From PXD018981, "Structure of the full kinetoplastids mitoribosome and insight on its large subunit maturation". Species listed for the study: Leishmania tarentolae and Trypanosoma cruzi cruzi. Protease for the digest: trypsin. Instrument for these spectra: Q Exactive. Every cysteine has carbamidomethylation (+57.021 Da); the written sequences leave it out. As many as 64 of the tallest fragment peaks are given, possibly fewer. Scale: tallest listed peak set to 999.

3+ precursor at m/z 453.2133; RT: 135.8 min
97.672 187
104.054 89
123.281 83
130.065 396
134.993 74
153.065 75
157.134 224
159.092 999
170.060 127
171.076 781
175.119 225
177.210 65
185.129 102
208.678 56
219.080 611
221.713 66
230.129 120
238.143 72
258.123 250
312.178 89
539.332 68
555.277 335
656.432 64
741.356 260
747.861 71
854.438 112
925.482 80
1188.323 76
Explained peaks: 175.119 -> y1 +R; 312.178 -> y2 +H; 555.277 -> y4 +GW; 741.356 -> y5 +W; 854.438 -> y6 +I; 925.482 -> y7 +A; 219.080 -> a2; 157.134 -> int. AI-CO; 185.129 -> int. AI; 230.129 -> int. WA-CO; 258.123 -> int. WA; 104.054 -> immonium M; 159.092 -> immonium W
Best candidate: DMWAIWGWHR [50%]; or DMWALWGWHR [50%]
The I/L forms fit the peaks equally well.